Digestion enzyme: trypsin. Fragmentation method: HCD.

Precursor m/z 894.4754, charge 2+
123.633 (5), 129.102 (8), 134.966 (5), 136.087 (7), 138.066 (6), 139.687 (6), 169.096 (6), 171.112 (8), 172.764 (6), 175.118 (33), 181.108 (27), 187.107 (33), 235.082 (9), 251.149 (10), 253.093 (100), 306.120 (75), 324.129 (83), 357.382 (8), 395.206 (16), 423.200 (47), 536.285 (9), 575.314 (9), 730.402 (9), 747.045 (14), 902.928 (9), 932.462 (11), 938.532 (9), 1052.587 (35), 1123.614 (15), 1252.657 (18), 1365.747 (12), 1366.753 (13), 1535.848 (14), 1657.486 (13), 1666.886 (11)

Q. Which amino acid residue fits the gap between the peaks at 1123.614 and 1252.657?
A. Observed difference: 129.043. Matching residue: glutamate (E). Residue mass: 129.043.

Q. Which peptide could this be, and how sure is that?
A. HDAVLEAGGLHIIGTER (confidence 99%)

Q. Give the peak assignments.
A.
  171.11 int AV
  175.12 y(1)
  235.08 b(2)-H2O
  251.15 int LH
  253.09 b(2)
  306.12 b(3)-H2O
  324.13 b(3)
  395.21 a(4)
  423.20 b(4)
  536.29 b(5)
  575.31 y(5)
  938.53 y(8)
  1052.59 y(10)
  1123.61 y(11)
  1252.66 y(12)
  1365.75 y(13)
  1366.75 y(13) isotope
  1535.85 y(15)

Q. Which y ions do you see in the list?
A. y1, y5, y8, y10, y11, y12, y13 and y15.

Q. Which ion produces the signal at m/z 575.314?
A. m/z 575.314 represents y(5), namely the last 5 residues (IGTER), charge 1+.

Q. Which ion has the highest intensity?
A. The peak at m/z 253.093 is the ion b(2), which here means the first 2 residues (HD), charge 1+.